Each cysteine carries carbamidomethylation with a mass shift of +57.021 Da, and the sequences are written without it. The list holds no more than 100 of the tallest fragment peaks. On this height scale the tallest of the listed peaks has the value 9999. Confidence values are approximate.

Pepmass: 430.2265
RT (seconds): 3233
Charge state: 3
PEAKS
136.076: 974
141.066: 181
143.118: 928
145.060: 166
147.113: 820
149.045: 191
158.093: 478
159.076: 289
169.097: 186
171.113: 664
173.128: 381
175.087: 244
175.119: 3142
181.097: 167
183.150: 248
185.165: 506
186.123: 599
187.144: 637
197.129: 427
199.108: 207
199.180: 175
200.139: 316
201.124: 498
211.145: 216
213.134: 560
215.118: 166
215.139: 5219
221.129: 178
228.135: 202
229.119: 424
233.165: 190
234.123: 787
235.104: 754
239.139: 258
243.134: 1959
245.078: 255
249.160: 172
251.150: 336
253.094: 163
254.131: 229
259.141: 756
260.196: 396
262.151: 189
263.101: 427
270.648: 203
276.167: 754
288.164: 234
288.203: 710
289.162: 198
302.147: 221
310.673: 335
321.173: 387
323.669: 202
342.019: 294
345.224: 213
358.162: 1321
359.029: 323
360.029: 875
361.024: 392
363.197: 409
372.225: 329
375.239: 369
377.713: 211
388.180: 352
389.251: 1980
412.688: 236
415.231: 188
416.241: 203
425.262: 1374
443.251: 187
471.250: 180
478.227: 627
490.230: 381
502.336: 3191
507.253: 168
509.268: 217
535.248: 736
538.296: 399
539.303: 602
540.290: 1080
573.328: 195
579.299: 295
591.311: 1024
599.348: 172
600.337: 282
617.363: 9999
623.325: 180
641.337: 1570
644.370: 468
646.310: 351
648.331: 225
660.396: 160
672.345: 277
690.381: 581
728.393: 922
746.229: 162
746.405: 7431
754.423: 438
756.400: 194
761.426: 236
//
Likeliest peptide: SGKDFLTDHLR
Conf.: 99%
Not ruled out: none found
Formula: C56H89N17O18
Precursor mass error: +0.4 ppm
Share of listed intensity explained: 17%
Bond coverage: 8 of 10
Neutral mass: 1287.658 Da
Residues whose order the peaks leave open: S1-G2, K3-D4
Ions assigned:
| m/z | ion |
|---|---|
| 145.060 | b2+ |
| 158.093 | y1-NH3+ |
| 175.119 | y1+ |
| 213.134 | y3++ |
| 270.648 | y4++ |
| 288.203 | y2+ |
| 321.173 | y5++ |
| 377.713 | y6++ |
| 388.180 | b4+ |
| 425.262 | y3+ |
| 507.253 | a5+ |
| 535.248 | b5+ |
| 540.290 | y4+ |
| 623.325 | y5-H2O+ |
| 641.337 | y5+ |
| 648.331 | b6+ |
| 754.423 | y6+ |

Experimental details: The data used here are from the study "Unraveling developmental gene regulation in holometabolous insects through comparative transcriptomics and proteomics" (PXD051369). The analysed material came from Bombyx mori. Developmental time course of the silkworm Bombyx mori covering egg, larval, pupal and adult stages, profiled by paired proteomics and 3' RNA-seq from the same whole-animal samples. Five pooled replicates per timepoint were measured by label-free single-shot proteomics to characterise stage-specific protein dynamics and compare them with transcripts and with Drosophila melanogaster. Experimental condition: material: whole animal; time: egg, freshly laid (white); stage: egg. Proteins were cut into peptides with trypsin. Data were collected with HCD fragmentation on Orbitrap Exploris 480.